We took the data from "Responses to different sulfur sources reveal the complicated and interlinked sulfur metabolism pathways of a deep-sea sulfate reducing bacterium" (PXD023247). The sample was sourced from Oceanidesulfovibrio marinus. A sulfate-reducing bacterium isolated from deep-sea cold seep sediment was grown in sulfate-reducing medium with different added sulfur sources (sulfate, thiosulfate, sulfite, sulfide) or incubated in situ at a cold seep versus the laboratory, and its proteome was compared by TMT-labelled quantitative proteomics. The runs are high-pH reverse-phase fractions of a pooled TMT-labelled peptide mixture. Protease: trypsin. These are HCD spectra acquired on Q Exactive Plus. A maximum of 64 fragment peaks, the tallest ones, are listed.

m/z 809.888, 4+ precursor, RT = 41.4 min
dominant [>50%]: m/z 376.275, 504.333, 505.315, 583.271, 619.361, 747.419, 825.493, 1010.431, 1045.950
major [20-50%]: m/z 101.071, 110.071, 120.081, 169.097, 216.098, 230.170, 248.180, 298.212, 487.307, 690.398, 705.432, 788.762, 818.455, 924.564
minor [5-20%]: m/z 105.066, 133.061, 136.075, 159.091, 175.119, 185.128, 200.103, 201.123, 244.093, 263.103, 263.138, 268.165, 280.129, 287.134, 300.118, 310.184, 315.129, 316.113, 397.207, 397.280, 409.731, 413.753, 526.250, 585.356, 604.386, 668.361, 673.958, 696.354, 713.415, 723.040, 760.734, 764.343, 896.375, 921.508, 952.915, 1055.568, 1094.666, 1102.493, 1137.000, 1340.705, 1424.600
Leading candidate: MEPLRDDM[Oxidation]WAYHTELDALSQAGADQK[TMT6plex]
Posterior probability: 0.60
Runners-up: M[Oxidation]EPLRDDMWAYHTELDALSQAGADQK[TMT6plex] (0.25); MEPLRDDMW[Oxidation]AYHTELDALSQAGADQK[TMT6plex] (0.10)
Fragment ions (first sequence): 376.275 y1, 747.419 y5, 504.333 y2, 619.361 y3, 1045.950 b17^2, 1010.431 b16^2, 230.170 tag ion, 818.455 y6, 487.307 y2-NH3, 101.071 imm. Q, 216.098 int. SQ, 110.071 imm. H, 690.398 y4, 1102.493 b18^2, 185.128 int. AL, 1137.000 b19-H2O^2, 244.093 int. DQ, 159.091 imm. W, 896.375 b14^2, 200.103 int. QA, 310.184 y3^2, 764.343 b19^3, 952.915 b15^2, 673.958 b16^3, 1424.600 b11, 409.731 y6^2, 315.129 int. ADQ, 136.075 imm. Y, 287.134 int. SQA, 201.123 int. LS